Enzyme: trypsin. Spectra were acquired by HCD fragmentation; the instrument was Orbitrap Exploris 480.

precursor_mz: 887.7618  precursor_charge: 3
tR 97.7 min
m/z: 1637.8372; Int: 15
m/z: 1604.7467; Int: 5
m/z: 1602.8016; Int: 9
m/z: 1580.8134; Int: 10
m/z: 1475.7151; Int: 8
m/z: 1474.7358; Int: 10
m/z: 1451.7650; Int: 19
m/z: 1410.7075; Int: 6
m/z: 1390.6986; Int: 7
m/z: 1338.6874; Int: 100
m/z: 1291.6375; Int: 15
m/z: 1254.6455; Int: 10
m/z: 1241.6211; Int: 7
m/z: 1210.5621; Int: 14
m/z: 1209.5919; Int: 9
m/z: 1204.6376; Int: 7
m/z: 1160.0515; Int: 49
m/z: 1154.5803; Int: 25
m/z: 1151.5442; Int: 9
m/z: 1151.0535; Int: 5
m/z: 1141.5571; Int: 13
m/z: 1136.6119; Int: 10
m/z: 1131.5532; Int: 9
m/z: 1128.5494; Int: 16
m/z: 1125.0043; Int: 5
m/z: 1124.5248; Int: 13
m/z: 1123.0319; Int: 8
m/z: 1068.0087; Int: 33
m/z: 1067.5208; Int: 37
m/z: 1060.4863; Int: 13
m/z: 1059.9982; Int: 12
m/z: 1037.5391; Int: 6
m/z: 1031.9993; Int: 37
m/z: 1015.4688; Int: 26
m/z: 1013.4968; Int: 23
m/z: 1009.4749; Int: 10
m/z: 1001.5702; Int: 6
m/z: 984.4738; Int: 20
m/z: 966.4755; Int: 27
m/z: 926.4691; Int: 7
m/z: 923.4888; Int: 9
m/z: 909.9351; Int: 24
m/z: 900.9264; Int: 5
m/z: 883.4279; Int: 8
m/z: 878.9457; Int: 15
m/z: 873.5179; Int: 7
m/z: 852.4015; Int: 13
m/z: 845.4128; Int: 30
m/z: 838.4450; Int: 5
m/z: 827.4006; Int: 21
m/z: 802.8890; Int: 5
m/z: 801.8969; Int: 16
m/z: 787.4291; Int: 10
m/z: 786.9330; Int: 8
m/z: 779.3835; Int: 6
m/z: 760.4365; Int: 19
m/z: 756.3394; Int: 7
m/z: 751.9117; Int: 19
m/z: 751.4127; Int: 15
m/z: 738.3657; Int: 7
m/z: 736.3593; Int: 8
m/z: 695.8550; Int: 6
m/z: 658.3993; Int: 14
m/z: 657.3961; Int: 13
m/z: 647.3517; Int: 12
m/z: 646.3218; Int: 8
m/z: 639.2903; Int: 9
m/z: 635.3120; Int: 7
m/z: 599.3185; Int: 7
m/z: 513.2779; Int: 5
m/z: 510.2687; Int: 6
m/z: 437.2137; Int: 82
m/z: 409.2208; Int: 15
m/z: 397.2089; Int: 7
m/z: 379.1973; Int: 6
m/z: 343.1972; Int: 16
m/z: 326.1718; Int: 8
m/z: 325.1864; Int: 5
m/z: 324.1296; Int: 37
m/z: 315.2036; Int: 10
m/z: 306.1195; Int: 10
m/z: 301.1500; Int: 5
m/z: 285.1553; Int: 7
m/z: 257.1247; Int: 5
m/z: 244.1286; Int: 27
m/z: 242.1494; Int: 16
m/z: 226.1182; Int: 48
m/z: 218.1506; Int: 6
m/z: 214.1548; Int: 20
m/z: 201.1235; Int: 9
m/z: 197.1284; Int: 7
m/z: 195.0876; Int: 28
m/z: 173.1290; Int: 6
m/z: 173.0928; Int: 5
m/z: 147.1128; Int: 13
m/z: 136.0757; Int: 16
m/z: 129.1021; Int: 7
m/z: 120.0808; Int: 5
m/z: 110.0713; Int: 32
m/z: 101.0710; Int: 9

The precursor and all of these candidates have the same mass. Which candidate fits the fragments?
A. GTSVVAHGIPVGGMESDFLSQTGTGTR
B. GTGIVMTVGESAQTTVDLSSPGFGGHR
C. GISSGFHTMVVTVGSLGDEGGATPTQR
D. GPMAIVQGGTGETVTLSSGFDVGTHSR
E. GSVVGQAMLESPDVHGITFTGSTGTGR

Answer: E
Matches among the b and y ions: 1 for A, 0 for B, 1 for C, 0 for D and 22 for E.

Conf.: 90%
Assigned peaks:
| m/z | ion |
|---|---|
| 635.3120 | y7 |
| 736.3593 | y8 |
| 883.4279 | y9 |
| 984.4738 | y10 |
| 1154.5803 | y12 |
| 1291.6375 | y13 |
| 646.3218 | y13(2+) |
| 1390.6986 | y14 |
| 695.8550 | y14(2+) |
| 1602.8016 | y16 |
| 801.8969 | y16(2+) |
| 845.4128 | y17(2+) |
| 909.9351 | y18(2+) |
| 966.4755 | y19(2+) |
| 1031.9993 | y20(2+) |
| 1067.5208 | y21(2+) |
| 1131.5532 | y22(2+) |
| 1160.0515 | y23(2+) |
| 1209.5919 | y24(2+) |
| 244.1286 | b3 |
| 343.1972 | b4 |
| 599.3185 | b7 |
| 900.9264 | y18-18(2+) |
| 1123.0319 | y22-17(2+) |
| 1151.0535 | y23-18(2+) |
| 1151.5442 | y23-17(2+) |
| 226.1182 | b3-18 |
| 325.1864 | b4-18 |
| 510.2687 | b6-18 |
| 315.2036 | a4 |
| 257.1247 | int(GQA) |
| 285.1553 | int(VGQ) |
| 409.2208 | int(HGIT) |
| 101.0710 | imm(Q) |
| 110.0713 | imm(H) |
| 120.0808 | imm(F) |